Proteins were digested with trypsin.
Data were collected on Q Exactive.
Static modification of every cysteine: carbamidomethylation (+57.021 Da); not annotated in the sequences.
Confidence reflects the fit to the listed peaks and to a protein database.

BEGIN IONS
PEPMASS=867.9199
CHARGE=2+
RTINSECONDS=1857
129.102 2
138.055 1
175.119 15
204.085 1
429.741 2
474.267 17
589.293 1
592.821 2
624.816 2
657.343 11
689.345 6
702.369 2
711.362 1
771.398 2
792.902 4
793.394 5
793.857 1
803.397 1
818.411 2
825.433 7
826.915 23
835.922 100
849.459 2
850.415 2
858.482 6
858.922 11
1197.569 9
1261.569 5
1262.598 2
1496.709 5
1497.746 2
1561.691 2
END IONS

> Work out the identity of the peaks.
175.119: y1; 429.741: y7++; 474.267: y4; 589.293: y5; 592.821: y10-CH4SO++; 624.816: y10++; 657.343: y11-CH4SO++; 689.345: y11++; 702.369: y6; 771.398: y13-CH4SO++; 803.397: y13++; 835.922: parent-CH4SO++; 858.482: y7; 858.922: parent-H2O++; 1197.569: b10-CH4SO; 1261.569: b10

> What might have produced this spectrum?
* ELDEM[Oxidation]KDRLDAVER, probability 99%

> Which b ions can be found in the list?
b10.

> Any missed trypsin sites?
Yes, 2; the enzyme did not cut after K6 and R8.